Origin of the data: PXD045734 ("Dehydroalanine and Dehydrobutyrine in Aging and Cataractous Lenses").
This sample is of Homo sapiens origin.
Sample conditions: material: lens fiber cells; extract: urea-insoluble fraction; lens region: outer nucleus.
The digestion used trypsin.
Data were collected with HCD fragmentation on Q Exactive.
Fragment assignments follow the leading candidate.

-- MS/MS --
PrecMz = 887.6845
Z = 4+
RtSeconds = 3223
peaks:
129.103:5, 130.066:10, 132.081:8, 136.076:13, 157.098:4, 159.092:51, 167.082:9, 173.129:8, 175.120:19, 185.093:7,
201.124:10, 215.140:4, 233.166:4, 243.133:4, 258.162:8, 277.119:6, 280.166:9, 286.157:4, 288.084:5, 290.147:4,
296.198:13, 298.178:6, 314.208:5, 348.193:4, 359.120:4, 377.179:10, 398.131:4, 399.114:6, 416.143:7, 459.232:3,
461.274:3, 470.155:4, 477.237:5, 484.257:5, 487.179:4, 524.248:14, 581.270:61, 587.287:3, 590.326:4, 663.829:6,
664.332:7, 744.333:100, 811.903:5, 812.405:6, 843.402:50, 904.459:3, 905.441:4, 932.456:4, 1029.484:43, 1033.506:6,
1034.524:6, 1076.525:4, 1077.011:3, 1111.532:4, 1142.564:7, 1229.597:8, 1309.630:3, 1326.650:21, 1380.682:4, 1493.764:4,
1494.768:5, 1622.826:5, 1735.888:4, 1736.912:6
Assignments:
y1 +R 175.120
y2 +D 290.147
y3 +S 377.179
y4 +F 524.248
y5 +G 581.270
y6 +Y 744.333
y7 +V 843.402
y8 +W 1029.484
y9 +L 1142.564
y10 +S 1229.597
y11 +P 1326.650
y11^2+ 663.829
b2 +IS 201.124
b3 +L 314.208
b4 +F 461.274
b5 +E 590.326
b13 1380.682
b14 +I 1493.764
b15 +E 1622.826
b15^2+ 811.903
b16 +I 1735.888
b21^2+ 1111.532
y11-17 1309.630
b3-18 296.198
a2 173.129
internal PS-28 157.098
internal PS-18 167.082
internal PS 185.093
internal TI 215.140
internal IE 243.133
internal WV-28 258.162
internal FE 277.119
internal PSL-18 280.166
internal WV 286.157
internal GDD 288.084
internal PSL 298.178
internal SLF 348.193
internal GDDA 359.120
internal QGDD 416.143
internal SLFE 477.237
internal PSLW 484.257
immonium Y 136.076
immonium W 159.092
y11^2+ 13C 664.332
b15^2+ 13C 812.405
b14 13C 1494.768
Leading candidate: ISLFEGANFKGN[Deamidated]TIEIQGDDAPSLWVYGFSDR, 45%; else ISLFEGAN[Deamidated]FKGNTIEIQGDDAPSLWVYGFSDR, 45%
The doubt is over which residue is modified.